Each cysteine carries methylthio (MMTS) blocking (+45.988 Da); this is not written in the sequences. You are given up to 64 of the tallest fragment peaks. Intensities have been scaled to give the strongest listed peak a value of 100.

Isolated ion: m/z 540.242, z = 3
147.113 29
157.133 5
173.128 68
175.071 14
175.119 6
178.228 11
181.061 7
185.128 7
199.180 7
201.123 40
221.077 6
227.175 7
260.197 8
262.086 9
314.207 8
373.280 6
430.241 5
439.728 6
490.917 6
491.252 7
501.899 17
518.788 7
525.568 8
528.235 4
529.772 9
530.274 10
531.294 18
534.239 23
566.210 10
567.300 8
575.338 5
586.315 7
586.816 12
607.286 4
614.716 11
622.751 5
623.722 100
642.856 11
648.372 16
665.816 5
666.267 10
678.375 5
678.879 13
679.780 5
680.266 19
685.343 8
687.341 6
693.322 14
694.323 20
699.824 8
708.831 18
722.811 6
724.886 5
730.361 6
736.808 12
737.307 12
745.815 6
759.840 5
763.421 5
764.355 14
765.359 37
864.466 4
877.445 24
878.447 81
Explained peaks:
| m/z | ion |
|---|---|
| 147.11 | y1 |
| 260.20 | y2 |
| 373.28 | y3 |
| 575.34 | y5 |
| 763.42 | y7 |
| 864.47 | y8 |
| 708.83 | y13 2+ |
| 501.90 | y14 3+ |
| 699.82 | y13-H2O 2+ |
| 175.07 | a2 |
| 534.24 | parent-H2O 3+ |
Peptide: DSSVQEATSTSDILK with a calcium ion in place of two protons (+37.947 Da) (unlocalised) (40%)

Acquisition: This sample is of Mus musculus origin. Sample conditions: strain: TSGFP trophoblast stem cell line; material: trophoblast stem cells; genotype: Tbl1x-3xFlag overexpression; treatment: PD0325901; dose: 3 µM; extract: anti-FLAG co-immunoprecipitation of nuclear extract, on-bead digest; method: Orbitrap Fusion Lumos. Digested with trypsin. The technique used to fragment the peptides was HCD.